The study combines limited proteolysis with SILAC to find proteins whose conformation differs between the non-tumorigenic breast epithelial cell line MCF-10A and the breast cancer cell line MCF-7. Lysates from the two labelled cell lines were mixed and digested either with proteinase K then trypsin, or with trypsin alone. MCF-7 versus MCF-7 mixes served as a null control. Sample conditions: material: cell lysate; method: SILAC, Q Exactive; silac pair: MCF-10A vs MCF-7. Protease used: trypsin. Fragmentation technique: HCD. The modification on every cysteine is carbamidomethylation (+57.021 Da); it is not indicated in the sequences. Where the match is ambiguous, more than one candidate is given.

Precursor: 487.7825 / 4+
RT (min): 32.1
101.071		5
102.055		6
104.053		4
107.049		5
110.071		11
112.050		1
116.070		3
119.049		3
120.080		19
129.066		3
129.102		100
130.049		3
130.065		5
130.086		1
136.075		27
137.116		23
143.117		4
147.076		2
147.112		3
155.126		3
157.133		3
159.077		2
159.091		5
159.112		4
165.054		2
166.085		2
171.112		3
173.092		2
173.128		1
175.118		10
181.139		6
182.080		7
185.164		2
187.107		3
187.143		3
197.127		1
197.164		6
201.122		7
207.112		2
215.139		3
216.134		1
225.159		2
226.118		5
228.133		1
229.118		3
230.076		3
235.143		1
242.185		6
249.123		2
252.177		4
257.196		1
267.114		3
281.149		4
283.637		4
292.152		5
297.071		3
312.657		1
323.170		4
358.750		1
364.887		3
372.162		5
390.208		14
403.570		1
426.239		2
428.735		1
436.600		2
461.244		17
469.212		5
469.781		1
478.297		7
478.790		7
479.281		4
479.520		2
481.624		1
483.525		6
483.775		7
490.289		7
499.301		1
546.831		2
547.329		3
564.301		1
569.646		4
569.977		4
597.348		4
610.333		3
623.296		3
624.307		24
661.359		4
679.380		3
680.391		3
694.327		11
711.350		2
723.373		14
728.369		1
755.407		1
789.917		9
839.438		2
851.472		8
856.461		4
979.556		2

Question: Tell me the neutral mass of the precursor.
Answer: 1947.101 Da; that is (m/z − 1.00728) times 4.

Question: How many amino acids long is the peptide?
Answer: 16 residues in total.

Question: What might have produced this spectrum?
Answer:
* KLKAWNDIKKVYASQR (high)

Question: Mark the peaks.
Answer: {"136.075": "Y immonium", "624.307": "y5", "461.244": "y4", "390.208": "y3", "723.373": "y6", "175.118": "y1", "789.917": "y13++", "851.472": "y7", "490.289": "y8++", "483.775": "parent-NH3++++ isotope", "242.185": "b2", "483.525": "parent-NH3++++", "101.071": "Q immonium", "159.091": "W immonium", "372.162": "internal AWN", "661.359": "y11++", "569.977": "y14+++ isotope", "856.461": "b7", "569.646": "y14+++", "364.887": "y9+++", "225.159": "b2-NH3", "546.831": "y9++", "979.556": "y8", "426.239": "y7++", "839.438": "b7-NH3", "428.735": "b7++", "499.301": "internal LKAW", "312.657": "y5++"}

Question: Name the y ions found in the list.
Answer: y1, y3, y4, y5, y6, y7, y8, y9, y11, y13 and y14.